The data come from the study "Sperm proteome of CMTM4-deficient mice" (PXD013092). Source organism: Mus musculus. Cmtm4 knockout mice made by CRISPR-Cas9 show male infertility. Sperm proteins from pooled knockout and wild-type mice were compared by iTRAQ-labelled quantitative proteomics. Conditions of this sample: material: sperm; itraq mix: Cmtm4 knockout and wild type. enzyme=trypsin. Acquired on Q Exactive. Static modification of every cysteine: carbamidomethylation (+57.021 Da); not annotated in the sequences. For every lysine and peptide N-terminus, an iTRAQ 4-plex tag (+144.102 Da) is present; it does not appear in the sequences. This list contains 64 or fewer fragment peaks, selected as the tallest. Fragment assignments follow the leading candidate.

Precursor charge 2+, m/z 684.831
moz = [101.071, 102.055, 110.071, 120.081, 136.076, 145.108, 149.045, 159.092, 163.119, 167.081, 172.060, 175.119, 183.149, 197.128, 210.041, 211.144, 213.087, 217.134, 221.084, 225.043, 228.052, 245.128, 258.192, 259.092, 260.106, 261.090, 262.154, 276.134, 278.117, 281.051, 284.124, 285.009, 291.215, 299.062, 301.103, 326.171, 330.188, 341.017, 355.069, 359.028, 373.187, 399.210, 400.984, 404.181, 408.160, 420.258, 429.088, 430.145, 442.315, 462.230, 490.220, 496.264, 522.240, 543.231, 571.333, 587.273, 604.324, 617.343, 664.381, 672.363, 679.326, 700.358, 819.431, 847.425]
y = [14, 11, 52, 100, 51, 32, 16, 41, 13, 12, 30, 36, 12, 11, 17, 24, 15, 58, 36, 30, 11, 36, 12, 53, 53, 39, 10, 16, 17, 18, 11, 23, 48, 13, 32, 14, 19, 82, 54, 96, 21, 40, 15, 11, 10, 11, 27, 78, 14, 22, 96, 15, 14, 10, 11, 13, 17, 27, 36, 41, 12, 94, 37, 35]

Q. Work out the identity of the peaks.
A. 278.117 y2, 522.240 y4, 330.188 b2, 490.220 b3, 587.273 b4, 700.358 b5, 847.425 b6, 260.106 y2-H2O, 261.090 y2-NH3, 408.160 y3-NH3, 462.230 a3, 672.363 a5, 819.431 a6, 373.187 int PFQ, 101.071 immonium Q, 120.081 immonium F, 145.108 cleaved tag

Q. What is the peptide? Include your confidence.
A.
1) GQCPLFPFQM | very high

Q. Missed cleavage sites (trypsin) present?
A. Missed cleavages: none.

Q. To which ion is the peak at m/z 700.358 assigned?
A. At m/z 700.358 the ion is b5, which denotes the first 5 residues (GQCPL), charge 1+.

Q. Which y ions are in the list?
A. y2 and y4.